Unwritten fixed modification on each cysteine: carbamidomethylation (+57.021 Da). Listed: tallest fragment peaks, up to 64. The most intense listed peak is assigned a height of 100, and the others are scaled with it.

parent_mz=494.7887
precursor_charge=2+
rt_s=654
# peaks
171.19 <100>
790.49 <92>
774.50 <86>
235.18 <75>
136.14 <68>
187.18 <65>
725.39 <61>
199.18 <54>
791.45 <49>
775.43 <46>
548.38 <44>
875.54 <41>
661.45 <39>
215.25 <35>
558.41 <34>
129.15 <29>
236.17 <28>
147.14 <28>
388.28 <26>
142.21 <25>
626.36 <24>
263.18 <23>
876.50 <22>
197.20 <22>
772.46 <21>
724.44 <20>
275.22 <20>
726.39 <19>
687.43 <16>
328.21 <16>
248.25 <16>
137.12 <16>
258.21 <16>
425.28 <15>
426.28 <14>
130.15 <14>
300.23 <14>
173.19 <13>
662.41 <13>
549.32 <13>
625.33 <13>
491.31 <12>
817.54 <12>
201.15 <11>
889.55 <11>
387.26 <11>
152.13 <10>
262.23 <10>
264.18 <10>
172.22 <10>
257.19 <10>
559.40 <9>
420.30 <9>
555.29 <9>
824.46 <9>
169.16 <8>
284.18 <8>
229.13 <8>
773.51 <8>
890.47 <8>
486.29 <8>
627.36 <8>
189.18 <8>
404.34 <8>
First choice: VVEIGSGVTK
Chance of being right: 0.99
Modifications: none
Elemental formula: C43H77N11O15
Calculated mass: 987.5601 Da
Explained intensity: 36%
Backbone bonds with an ion: 8 of 9
Protein's organism: Nitrosopumilus maritimus
Residues the ladder does not order: G7-V8
Matched peaks: 129.15 y1-H2O | 147.14 y1 | 171.19 a2 | 199.18 b2 | 248.25 y2 | 300.23 a3 | 328.21 b3 | 404.34 y4 | 491.31 y5 | 548.38 y6 | 549.32 y6 iso1 | 661.45 y7 | 662.41 y7 iso1 | 772.46 y8-H2O | 773.51 y8-H2O iso1 | 790.49 y8 | 791.45 y8 iso1 | 824.46 b9-H2O | 889.55 y9 | 890.47 y9 iso1

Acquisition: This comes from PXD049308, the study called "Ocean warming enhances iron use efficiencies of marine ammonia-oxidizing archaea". Organism(s): Nitrosopumilus maritimus SCM1. Conditions of this sample: strain: SCM1; material: whole cells; medium: trace metal clean medium with 1 mM ammonia. Proteins were proteolysed with trypsin. Which instrument? Orbitrap Fusion. Fragment m/z values are accurate only to about 0.5.